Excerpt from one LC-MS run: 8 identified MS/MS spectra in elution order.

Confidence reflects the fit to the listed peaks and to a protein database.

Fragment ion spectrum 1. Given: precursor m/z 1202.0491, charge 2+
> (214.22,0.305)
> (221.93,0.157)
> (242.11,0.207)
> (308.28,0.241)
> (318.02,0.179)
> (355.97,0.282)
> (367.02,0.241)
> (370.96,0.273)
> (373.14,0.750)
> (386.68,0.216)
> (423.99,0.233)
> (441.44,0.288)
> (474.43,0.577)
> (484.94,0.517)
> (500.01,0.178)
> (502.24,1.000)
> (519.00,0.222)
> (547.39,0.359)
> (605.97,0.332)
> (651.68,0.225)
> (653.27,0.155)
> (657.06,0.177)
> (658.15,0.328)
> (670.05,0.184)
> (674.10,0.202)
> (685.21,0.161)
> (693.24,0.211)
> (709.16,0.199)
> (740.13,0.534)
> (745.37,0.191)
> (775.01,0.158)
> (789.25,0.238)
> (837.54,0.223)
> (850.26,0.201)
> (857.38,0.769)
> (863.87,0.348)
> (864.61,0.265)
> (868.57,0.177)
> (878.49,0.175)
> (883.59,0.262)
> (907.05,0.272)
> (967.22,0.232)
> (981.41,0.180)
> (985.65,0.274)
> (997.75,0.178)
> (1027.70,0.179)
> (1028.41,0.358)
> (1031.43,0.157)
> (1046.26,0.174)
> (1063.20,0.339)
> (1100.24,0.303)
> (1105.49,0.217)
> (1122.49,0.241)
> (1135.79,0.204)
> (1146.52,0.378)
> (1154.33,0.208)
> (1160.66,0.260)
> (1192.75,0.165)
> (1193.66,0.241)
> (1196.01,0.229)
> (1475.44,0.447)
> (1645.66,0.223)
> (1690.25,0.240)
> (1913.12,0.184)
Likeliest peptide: LKQEASTVAVDDDNNADDEPTR
Reliability: 90%
Fragment assignments:
214.22 a2
242.11 b2
373.14 y3
502.24 y4
857.38 b8
1027.70 b10
1031.43 y9
1146.52 y10
1475.44 y13
1645.66 y15

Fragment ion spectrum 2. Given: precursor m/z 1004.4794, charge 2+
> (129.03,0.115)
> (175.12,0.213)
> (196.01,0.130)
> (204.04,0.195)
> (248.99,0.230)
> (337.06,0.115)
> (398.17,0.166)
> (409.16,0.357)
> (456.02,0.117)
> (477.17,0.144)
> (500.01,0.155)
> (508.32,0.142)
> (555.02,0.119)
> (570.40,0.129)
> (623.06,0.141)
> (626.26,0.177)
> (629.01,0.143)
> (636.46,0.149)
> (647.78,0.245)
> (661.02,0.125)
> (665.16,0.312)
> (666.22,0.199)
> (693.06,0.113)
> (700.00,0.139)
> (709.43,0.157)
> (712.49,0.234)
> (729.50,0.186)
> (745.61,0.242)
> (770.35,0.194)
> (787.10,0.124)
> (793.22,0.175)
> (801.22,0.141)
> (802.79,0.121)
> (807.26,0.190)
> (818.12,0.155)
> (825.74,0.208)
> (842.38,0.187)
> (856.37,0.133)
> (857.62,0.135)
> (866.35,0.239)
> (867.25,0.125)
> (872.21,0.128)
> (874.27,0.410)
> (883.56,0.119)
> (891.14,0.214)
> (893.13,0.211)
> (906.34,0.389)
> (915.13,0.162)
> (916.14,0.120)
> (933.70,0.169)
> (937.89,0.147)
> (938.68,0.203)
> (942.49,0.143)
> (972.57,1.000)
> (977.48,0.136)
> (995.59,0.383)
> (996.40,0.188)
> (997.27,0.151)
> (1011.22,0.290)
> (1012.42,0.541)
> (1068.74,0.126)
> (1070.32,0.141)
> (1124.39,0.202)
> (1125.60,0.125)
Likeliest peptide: YLQNM(ox)FALHSSQYPHR
Reliability: 99%
Fragment assignments:
175.12 y1
248.99 a2
409.16 y3
770.35 y6-17
787.10 y6
856.37 a7 or y7-18
866.35 b7-18 or y14^2
874.27 y7
995.59 parent-18^2
1011.22 y8
1124.39 y9

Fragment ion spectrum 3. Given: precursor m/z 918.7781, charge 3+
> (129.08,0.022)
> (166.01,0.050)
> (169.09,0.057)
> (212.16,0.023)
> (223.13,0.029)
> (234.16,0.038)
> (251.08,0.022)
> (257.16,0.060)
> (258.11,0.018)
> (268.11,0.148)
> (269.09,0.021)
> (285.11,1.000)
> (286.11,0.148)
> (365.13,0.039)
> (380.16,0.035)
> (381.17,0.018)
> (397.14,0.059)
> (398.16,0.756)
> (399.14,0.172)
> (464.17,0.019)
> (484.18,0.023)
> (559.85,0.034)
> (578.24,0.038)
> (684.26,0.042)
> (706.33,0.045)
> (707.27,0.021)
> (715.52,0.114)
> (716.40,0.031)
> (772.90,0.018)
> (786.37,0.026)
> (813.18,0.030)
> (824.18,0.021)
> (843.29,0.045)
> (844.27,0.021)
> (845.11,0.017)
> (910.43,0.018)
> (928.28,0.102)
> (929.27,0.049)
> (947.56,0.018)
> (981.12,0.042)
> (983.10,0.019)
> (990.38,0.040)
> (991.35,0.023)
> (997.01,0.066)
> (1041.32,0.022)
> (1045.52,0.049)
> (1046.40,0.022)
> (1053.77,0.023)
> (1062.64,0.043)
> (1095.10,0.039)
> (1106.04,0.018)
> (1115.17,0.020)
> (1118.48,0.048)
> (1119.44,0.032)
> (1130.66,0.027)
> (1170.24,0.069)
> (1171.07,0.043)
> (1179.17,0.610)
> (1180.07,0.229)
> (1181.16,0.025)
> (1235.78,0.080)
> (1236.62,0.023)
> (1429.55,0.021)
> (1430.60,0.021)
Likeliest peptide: FHIPAVESAEEDPVDKFHQNVMSK
Reliability: 99%
Fragment assignments:
129.08 y1-18
234.16 y2
257.16 a2
268.11 b2-17
285.11 b2
365.13 y3
380.16 b3-18
398.16 b3
399.14 b3 M+1
464.17 y4
559.85 y9^2
578.24 y5
706.33 y6
707.27 y6 M+1
715.52 y12^2
843.29 y7
844.27 y7 M+1
928.28 y16-18^2
981.12 y17^2
990.38 y8
991.35 y8 M+1
1045.52 y18^2
1095.10 y19^2
1118.48 y9
1119.44 y9 M+1
1130.66 y20^2
1179.17 y21^2
1235.78 y22^2
1429.55 y12
1430.60 y12 M+1

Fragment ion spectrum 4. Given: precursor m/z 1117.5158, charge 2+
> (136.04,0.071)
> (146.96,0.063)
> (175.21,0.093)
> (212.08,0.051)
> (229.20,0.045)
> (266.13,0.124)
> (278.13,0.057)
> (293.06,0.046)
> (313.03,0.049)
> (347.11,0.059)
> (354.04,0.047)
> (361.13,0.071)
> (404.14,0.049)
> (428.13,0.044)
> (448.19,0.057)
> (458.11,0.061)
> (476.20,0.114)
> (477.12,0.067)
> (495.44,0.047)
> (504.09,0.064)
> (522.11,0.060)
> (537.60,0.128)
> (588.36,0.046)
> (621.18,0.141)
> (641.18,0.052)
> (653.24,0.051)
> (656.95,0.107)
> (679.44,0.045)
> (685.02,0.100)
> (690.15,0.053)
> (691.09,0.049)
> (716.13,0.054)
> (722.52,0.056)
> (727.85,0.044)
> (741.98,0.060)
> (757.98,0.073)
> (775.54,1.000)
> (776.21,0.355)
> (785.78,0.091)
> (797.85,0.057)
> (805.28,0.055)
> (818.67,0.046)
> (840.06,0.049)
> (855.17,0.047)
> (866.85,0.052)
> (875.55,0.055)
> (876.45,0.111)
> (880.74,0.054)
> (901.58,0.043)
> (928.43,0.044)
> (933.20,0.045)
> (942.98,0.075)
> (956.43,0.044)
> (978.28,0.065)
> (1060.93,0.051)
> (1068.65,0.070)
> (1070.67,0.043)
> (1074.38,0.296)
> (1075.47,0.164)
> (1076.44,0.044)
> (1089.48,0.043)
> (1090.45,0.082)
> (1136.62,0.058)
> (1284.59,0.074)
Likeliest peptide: GGYEDYPPAPLPPQMPYGER
Reliability: 99%
Fragment assignments:
136.04 immonium Y
175.21 y1
278.13 b3
361.13 y3
504.09 b5-18
522.11 b5
621.18 y5
685.02 b6
775.54 y14^2
1074.38 y9
1075.47 y9 M+1
1284.59 y11

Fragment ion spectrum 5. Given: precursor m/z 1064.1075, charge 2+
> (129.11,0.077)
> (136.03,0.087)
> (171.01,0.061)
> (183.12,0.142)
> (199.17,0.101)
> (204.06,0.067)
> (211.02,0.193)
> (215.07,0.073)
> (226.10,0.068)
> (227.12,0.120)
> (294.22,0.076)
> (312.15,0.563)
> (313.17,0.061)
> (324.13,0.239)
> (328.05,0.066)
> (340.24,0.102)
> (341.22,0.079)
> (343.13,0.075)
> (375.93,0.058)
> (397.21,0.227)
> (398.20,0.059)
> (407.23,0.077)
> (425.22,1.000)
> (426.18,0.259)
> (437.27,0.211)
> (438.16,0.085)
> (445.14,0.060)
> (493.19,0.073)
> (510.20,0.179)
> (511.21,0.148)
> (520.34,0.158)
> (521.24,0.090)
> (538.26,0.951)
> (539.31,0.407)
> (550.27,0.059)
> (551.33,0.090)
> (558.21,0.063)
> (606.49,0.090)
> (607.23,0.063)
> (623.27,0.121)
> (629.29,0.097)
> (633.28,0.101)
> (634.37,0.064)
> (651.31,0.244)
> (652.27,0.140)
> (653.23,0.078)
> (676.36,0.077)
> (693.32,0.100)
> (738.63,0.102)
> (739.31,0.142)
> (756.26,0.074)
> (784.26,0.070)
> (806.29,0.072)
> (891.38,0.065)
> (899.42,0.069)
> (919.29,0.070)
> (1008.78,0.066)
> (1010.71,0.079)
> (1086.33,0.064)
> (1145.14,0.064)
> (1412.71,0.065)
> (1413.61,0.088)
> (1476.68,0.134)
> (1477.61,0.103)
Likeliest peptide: TPIIIIPSANTSLITM(ox)LNAK
Reliability: 90%
Fragment assignments:
129.11 y1-18
171.01 a2
199.17 b2
294.22 b3-18
312.15 b3
397.21 a4
407.23 b4-18
425.22 b4
426.18 b4 M+1
445.14 y4
520.34 b5-18
538.26 b5
539.31 b5 M+1
633.28 b6-18
651.31 b6
676.36 y6-17
693.32 y6
739.31 y14^2
806.29 y7
899.42 y17-18^2
1476.68 y14
1477.61 y14 M+1

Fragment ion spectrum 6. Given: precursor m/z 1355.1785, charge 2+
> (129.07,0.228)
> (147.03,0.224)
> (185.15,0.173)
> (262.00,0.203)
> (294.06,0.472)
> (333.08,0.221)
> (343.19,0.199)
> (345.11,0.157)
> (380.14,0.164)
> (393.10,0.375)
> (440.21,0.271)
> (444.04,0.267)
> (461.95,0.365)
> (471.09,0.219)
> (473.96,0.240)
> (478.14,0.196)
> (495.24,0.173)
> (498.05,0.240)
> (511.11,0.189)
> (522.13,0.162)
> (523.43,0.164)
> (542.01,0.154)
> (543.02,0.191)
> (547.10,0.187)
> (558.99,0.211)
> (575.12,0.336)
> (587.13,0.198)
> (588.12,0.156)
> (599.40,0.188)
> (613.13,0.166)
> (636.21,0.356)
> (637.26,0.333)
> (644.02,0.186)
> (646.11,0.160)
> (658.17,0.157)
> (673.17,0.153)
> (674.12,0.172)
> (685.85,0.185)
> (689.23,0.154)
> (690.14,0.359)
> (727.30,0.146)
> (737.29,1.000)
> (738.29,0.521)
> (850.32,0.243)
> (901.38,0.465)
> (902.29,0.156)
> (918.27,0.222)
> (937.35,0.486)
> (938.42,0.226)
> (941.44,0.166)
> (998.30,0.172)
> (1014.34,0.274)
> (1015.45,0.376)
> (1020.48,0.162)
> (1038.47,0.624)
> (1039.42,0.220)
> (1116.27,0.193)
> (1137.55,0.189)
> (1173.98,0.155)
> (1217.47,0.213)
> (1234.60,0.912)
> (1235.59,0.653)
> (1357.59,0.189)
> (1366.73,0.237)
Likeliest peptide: LVLNM(ox)AENLDQSMPVTSITNEVFK
Reliability: 98%
Fragment assignments:
129.07 y1-18
147.03 y1
185.15 a2
294.06 y2
393.10 y3
440.21 b4
522.13 y4
587.13 b5
636.21 y5
658.17 b6
737.29 y6
738.29 y6 M+1
850.32 y7
901.38 b8
902.29 b8 M+1
937.35 y8
938.42 y8 M+1
1014.34 b9
1020.48 y9-18
1038.47 y9
1039.42 y9 M+1
1137.55 y10
1217.47 y11-17
1234.60 y11
1235.59 y11 M+1

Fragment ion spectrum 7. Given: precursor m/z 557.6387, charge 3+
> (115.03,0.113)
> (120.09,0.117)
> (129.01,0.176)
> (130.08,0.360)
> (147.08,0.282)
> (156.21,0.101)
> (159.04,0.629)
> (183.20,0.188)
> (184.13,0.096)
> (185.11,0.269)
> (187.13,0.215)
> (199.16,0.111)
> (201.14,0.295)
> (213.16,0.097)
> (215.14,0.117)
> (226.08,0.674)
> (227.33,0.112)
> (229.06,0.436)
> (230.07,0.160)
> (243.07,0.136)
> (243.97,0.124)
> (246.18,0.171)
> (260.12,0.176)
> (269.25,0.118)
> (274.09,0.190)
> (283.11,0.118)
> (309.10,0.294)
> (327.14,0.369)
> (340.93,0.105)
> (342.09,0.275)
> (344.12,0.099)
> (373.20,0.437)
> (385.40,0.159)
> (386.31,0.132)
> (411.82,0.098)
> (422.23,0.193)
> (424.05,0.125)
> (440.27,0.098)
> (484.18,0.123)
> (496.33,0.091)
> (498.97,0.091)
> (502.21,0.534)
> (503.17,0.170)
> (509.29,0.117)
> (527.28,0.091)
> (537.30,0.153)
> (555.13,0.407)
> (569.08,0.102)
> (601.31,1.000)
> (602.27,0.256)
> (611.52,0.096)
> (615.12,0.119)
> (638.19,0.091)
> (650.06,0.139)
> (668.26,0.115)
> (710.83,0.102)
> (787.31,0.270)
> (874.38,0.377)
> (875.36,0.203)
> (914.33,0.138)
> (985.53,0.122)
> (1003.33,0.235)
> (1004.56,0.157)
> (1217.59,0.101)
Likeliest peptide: IDPQTLESWVEILK
Reliability: 99%
Fragment assignments:
129.01 y1-18
147.08 y1
159.04 immonium W
187.13 y3^2
229.06 b2
243.07 y2-17
260.12 y2
373.20 y3
484.18 y4-18
502.21 y4
503.17 y4 M+1
555.13 b5
601.31 y5
602.27 y5 M+1
650.06 b11^2
668.26 b6
787.31 y6
874.38 y7
875.36 y7 M+1
1003.33 y8
1217.59 y10

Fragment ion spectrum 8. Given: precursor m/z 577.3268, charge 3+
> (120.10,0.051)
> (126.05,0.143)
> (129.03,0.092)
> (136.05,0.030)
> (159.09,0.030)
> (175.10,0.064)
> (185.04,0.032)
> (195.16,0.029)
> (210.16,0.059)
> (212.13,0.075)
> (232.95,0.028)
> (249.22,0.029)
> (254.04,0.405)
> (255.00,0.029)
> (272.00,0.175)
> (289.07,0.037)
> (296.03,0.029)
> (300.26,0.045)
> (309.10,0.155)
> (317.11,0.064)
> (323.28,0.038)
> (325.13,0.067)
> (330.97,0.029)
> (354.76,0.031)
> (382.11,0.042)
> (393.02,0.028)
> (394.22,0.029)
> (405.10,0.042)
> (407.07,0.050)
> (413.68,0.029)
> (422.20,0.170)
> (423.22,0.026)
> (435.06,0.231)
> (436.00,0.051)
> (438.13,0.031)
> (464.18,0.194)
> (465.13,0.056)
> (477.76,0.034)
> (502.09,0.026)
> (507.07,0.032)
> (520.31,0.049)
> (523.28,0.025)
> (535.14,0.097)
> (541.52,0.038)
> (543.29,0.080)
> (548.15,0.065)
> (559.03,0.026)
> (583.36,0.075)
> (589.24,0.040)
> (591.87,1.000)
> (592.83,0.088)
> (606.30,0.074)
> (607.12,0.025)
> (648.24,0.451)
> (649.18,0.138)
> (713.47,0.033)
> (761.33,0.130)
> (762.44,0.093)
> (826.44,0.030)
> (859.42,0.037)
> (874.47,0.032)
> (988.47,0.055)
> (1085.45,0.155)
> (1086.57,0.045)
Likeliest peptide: (ac)-TQYLPPNLLALFAAR
Reliability: 99%
Fragment assignments:
120.10 immonium F
136.05 immonium Y
175.10 y1
254.04 b2-18
272.00 b2
289.07 y5^2
317.11 y3
407.07 a3
435.06 b3
436.00 b3 M+1
464.18 y4
465.13 y4 M+1
543.29 y10^2
548.15 b4
591.87 y11^2
648.24 y6
649.18 y6 M+1
761.33 y7
874.47 y8
988.47 y9
1085.45 y10
1086.57 y10 M+1

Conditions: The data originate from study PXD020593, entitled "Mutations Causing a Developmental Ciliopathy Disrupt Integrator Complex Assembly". The study's record names Drosophila melanogaster and Homo sapiens. The sample: strain: S2. Protease for the digest: trypsin. The peptides were measured on Orbitrap Fusion. Expect fragment mass errors of up to 0.5 m/z.